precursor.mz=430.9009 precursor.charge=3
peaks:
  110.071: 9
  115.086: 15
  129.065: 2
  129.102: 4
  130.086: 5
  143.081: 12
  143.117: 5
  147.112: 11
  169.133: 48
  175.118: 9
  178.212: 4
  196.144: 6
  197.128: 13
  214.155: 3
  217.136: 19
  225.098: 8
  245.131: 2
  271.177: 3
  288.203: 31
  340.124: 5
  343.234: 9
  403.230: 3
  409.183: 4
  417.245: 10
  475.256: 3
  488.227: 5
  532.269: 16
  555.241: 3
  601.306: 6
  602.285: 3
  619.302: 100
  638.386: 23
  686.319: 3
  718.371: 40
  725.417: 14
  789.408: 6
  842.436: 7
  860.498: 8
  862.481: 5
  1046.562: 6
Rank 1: LMPSHSPPTPVK [0.99]
Mods: none
Elemental formula: C58H95N15O16S
Precursor error: +0.5 ppm
Cleavages seen: 7 of 11
Precursor neutral mass: 1289.681 Da
Annotation: 638.386 = y6; 217.136 = a2; 725.417 = y7; 147.112 = y1; 110.071 = Imm-H; 343.234 = y3; 1046.562 = y10; 130.086 = y1-17; 862.481 = y8; 129.102 = y1-18; 409.183 = internal-PSHS; 475.256 = y9^2; 245.131 = b2

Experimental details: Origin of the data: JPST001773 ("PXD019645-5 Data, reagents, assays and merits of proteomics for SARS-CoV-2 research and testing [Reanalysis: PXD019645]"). Proteolysis: trypsin. The instrument used was Orbitrap Fusion Lumos.